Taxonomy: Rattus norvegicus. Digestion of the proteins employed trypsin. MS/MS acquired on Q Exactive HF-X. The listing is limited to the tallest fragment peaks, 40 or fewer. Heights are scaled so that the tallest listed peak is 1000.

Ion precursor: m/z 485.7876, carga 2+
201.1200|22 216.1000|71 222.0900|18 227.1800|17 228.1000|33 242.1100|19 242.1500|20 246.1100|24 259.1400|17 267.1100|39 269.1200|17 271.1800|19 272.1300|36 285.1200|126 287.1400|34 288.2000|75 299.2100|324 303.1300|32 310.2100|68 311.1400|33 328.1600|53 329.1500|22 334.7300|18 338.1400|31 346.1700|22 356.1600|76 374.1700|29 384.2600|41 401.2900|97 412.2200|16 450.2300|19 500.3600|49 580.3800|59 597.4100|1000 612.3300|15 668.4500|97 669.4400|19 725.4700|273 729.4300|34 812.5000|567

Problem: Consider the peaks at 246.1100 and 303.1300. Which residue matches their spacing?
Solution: Subtraction gives 57.0200, which matches the residue mass of glycine (G) (57.0215).

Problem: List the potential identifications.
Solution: SASGAPVLLR
Probability: 99%

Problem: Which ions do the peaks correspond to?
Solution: y2 at 288.2000, y3 at 401.2900, y4 at 500.3600, y5 at 597.4100, y5^2 at 299.2100, y6 at 668.4500, y6^2 at 334.7300, y7 at 725.4700, y8 at 812.5000, b3 at 246.1100, b4 at 303.1300, b5 at 374.1700, y2-NH3 at 271.1800, y3-NH3 at 384.2600, y5-NH3 at 580.3800, b3-H2O at 228.1000, b4-H2O at 285.1200, b5-H2O at 356.1600, internal-ASG at 216.1000

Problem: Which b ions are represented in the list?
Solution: b3, b4 and b5.

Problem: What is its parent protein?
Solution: Persulfide dioxygenase ETHE1, mitochondrial (Ethe1, A6J903), residues 17 to 26.